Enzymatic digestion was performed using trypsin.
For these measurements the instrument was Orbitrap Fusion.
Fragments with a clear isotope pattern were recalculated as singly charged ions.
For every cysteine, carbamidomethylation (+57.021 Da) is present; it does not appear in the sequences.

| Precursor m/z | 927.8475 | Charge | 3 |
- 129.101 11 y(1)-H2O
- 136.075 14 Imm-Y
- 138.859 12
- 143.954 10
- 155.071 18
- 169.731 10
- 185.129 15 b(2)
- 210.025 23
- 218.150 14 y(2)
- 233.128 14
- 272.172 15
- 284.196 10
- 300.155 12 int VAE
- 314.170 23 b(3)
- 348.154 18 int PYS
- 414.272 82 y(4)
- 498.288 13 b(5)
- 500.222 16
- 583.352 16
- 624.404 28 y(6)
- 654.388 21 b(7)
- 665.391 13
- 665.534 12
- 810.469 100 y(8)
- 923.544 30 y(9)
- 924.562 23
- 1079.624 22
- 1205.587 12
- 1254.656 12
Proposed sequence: LAELAGVAETSVLPYSTGVIGEPLPVAK
Certainty: 0.90
Mods: none | Monoisotopic mass: 2780.5212 Da | Matched intensity: 61% | Cleavages seen: 9 of 27 | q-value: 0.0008 | Residues the ladder does not order: L1-A2, L4-A5, G6-V7, A8-V19, G21-E22, P23-L24, P25-V26, A27-K28